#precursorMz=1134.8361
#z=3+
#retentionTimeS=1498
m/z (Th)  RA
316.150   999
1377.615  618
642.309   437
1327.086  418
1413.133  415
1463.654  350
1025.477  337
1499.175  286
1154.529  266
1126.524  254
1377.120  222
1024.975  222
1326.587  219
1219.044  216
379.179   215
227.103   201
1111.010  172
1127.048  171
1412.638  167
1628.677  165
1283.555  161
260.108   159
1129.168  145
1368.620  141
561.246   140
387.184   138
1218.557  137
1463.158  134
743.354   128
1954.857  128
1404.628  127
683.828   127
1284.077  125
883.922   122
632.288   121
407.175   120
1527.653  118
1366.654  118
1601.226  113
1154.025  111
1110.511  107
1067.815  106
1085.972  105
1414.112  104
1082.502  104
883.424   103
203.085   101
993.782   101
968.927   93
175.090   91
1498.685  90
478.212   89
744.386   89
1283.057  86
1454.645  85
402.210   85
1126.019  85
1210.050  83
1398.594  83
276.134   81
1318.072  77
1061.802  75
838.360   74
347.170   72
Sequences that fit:
#1 AMGFATATSEESGNPADNAVDGDKSTRWCAASGK	fairly confident
Monoisotopic mass: 3401.4888 Da
Mass error: -0.7 ppm
Intensity explained: 62%
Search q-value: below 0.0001
Ion assignments: {"175.090": "a_2", "203.085": "b_2", "260.108": "b_3", "276.134": "internal-GFA", "379.179": "a_4", "407.175": "b_4", "478.212": "b_5", "561.246": "b_6-H2O", "632.288": "b_7-H2O", "683.828": "y_13++", "838.360": "b_9", "883.424": "y_17++", "883.922": "y_17++ M+1", "1024.975": "y_20++", "1025.477": "y_20++ M+1", "1110.511": "y_22++", "1111.010": "y_22++ M+1", "1129.168": "precursor-NH3+++", "1154.025": "y_23++", "1154.529": "y_23++ M+1", "1210.050": "y_24-NH3++", "1218.557": "y_24++", "1283.057": "y_25++", "1283.555": "y_25++ M+1", "1318.072": "y_26-NH3++", "1326.587": "y_26++", "1327.086": "y_26++ M+1", "1366.654": "y_13", "1368.620": "y_27-NH3++", "1377.120": "y_27++", "1377.615": "y_27++ M+1", "1412.638": "y_28++", "1413.133": "y_28++ M+1", "1454.645": "y_29-NH3++", "1463.158": "y_29++", "1463.654": "y_14-H2O", "1498.685": "y_30++", "1499.175": "y_30++ M+1", "1628.677": "b_33++"}

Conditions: The sample originates from Akkermansia muciniphila ATCC BAA-835. Digested with trypsin. Instrument and fragmentation method: Orbitrap Exploris 480, HCD.